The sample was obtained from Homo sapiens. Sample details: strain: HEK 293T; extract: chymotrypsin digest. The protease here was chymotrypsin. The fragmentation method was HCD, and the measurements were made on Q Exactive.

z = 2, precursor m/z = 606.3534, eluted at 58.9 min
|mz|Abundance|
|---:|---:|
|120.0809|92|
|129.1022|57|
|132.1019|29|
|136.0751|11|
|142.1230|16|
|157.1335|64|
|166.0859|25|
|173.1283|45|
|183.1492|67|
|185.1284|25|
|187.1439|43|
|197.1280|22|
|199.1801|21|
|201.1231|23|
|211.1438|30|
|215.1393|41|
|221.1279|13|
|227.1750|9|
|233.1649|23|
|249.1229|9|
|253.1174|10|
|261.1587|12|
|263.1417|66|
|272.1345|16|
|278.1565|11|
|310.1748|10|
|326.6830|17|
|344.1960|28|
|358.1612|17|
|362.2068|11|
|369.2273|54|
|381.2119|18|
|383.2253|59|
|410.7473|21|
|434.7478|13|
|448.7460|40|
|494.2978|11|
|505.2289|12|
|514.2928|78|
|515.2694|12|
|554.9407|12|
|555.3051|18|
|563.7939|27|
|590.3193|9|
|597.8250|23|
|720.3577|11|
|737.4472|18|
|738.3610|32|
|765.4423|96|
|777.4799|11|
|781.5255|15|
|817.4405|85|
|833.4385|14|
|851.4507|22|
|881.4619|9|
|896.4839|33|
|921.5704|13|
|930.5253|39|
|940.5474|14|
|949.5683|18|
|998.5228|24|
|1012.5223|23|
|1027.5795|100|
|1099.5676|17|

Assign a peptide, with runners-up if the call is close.
- ALPIGRMPIML (99%)

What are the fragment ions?
  1027.5795 y9
  817.4405 y7
  514.2928 y9^2
  263.1417 y2
  157.1335 a2
  930.5253 y8
  132.1019 y1
  185.1284 b2
  949.5683 b9
  555.3051 int(PIGRM)
  921.5704 a9

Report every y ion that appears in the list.
y1, y2, y7, y8 and y9.

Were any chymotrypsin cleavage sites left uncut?
It has none.

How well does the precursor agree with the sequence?
The calculated m/z is 606.3538, so the error is -0.6 ppm.